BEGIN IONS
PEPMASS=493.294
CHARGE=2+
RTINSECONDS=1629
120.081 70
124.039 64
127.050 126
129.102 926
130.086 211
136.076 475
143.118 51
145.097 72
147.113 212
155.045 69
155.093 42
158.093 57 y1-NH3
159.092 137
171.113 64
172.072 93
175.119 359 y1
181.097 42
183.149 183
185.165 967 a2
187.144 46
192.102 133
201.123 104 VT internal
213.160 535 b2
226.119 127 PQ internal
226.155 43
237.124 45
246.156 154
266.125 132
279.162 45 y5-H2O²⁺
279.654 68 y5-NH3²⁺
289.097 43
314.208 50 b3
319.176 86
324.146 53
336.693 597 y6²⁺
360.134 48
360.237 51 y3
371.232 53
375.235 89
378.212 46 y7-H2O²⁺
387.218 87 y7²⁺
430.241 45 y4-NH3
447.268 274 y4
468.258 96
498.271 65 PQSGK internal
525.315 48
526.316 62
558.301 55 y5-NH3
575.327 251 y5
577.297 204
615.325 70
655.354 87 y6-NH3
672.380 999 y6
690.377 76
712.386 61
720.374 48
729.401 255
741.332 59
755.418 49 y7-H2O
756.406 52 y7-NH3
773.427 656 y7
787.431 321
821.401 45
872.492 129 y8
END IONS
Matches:
* IVTPQSGKR 0.99
Modified residues: none
Formula: C42H76N14O13
Theoretical neutral mass: 984.5716 Da
Intensity explained: 53%
Observed mass: 984.573 Da
Peptide ends: one end was not made by the enzyme
Order not fixed by the main ion series: G7-K8

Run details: For digestion, trypsin was used. Instrument = Q Exactive; fragmentation = HCD.